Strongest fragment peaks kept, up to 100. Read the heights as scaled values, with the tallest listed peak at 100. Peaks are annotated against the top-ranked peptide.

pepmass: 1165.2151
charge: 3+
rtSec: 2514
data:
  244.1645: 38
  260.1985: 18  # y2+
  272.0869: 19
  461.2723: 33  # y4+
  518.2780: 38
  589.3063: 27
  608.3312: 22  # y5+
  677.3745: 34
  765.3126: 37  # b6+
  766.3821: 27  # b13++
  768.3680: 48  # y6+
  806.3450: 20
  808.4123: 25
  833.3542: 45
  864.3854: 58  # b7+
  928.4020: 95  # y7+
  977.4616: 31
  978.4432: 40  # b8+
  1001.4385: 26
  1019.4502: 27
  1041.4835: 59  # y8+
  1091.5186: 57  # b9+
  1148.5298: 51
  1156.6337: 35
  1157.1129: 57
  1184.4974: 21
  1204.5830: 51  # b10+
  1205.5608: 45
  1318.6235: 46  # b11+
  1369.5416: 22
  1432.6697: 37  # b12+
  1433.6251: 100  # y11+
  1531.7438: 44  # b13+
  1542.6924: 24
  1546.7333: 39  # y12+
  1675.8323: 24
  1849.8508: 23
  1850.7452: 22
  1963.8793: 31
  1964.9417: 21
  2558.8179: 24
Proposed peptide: TFESHYVNLLNNVNSNTLDNYLC[+57.0215]C[+57.0215]FSNIK, 99%
Modified residues: carbamidomethylation on C23 and carbamidomethylation on C24 | Molecular formula: C152H229N41O50S2 | Theoretical neutral mass: 3492.6078 Da | Error: +4.5 ppm | Explained intensity: 53% | Bond coverage: 16 of 28 | Observed mass: 3492.623 Da | Order not shown by the fragments: T1-Y6, N14-T17, D19-Y21, S26-N27, I28-K29

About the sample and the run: Experimental condition: organism: Plasmodium falciparum; strain: NF54; extract: streptavidin pull-down of biotinylated proteins; method: nanoLC-MS/MS Orbitrap Exploris 480 DDA positive mode. Proteins were cut into peptides with trypsin. Method used for fragmentation: HCD.